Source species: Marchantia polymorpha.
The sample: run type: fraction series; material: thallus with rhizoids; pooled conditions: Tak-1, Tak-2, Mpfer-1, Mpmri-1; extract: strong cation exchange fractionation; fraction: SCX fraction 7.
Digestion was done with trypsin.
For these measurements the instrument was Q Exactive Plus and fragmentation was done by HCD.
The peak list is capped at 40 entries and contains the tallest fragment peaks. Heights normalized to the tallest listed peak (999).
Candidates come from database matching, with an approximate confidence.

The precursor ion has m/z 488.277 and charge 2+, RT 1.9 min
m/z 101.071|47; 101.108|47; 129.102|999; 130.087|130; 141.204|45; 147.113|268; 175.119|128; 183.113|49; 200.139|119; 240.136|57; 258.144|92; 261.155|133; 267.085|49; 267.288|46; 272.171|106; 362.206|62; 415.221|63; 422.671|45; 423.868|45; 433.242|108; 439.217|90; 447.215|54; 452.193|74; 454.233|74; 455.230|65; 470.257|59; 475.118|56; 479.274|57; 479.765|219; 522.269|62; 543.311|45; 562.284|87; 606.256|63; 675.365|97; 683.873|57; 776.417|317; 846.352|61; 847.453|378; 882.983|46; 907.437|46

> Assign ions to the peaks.
y1 147.11; y3 362.21; y4 433.24; y5 562.28; y6 675.37; y7 776.42; y8 847.45; b2 200.14; b5 543.31; b8²⁺ 415.22; y1-H2O 129.10; y1-NH3 130.09; y2-NH3 258.14; b2-NH3 183.11; a1 101.11; precursor-H2O²⁺ 479.27; precursor-NH3²⁺ 479.77; imm(Q) 101.07

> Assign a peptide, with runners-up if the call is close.
#1 KATLEASQK 99%

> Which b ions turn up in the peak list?
b2, b5 and b8.

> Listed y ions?
y1, y3, y4, y5, y6, y7 and y8.

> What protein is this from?
Uncharacterized protein (AXG93_1054s1180, A0A176WP10), residues 345 to 353; number of other genes with the same peptide: 1.